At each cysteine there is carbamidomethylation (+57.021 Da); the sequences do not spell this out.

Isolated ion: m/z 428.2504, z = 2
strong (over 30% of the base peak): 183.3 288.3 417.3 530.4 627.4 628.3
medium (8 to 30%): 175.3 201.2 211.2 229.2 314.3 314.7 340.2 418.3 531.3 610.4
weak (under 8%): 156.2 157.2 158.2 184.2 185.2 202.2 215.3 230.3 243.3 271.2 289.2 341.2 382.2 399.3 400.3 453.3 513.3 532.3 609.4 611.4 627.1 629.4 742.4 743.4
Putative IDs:
#1 IDPIELR | 99%
Modifications: none | Calculated mass: 854.4862 Da | Precursor error: +0.1 ppm | Bond coverage: 6 of 6 | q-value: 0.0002 | Protein: Phycobilisome linker polypeptide (Tery_4105, Q10XB1) | Species: Trichodesmium erythraeum | Stretches of unproven order: none
Ion assignments:
y1	175.3
y2	288.3
y3	417.3
y4	530.4
y5	627.4
y5^2+	314.3
y6	742.4
b2	229.2
y1-H2O	157.2
y1-NH3	158.2
y2-NH3	271.2
y3-H2O	399.3
y4-NH3	513.3
y5-H2O	609.4
y5-NH3	610.4
b2-H2O	211.2
a2	201.2
y3 isotope	418.3
y4 isotope	531.3
y5-NH3 isotope	611.4

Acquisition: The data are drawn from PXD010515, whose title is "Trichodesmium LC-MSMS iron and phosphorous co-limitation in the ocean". The origin of the sample is Trichodesmium erythraeum IMS101. Sample details: strain: IMS101. The protein sample was treated with trypsin for digestion. The instrument used was Orbitrap Fusion. Fragment tolerance: 0.5 m/z.